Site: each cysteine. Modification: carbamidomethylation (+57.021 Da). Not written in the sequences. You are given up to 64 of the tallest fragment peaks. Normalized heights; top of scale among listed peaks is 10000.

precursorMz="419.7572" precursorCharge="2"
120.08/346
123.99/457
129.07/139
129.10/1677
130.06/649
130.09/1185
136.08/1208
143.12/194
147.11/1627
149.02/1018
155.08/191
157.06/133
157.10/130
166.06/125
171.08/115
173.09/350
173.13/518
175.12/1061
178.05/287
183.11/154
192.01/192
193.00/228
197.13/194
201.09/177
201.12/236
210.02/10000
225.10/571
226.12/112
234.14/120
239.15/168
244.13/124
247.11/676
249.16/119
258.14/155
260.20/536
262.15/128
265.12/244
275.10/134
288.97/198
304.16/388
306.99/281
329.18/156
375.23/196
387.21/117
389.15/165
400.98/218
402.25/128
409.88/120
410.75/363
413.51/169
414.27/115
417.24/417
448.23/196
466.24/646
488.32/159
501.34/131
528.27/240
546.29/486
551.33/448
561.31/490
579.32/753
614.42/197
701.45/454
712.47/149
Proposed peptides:
1. HSIAGIIK (secure, 99%)
Modified residues: none
Elemental formula: C38H67N11O10
Monoisotopic mass: 837.5072 Da
Precursor mass error: -8.8 ppm
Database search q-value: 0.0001
From protein: Tyrosine-protein kinase Fer (Fer, P70451)
Taxon: Mus musculus
Neutral mass: 837.500 Da
Order not shown by the fragments: A4-G5
Peak labels:
129.10  y1-18
147.11  y1
130.09  y1-17
579.32  b6
466.24  b5
225.10  b2
260.20  y2
561.31  b6-18
701.45  y7
551.33  a6
410.75  precursor-18(2+)
614.42  y6
448.23  b5-18
329.18  internal SIAG
501.34  y5

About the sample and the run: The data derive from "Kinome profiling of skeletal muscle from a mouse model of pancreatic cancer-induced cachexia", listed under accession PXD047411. Sampled organism(s): Mus musculus. The sample: strain: C57BL/6J; material: quadriceps muscle; extract: multiplexed kinase inhibitor bead enrichment. Proteins were proteolysed with trypsin. Recorded with HCD fragmentation (instrument: Q Exactive HF).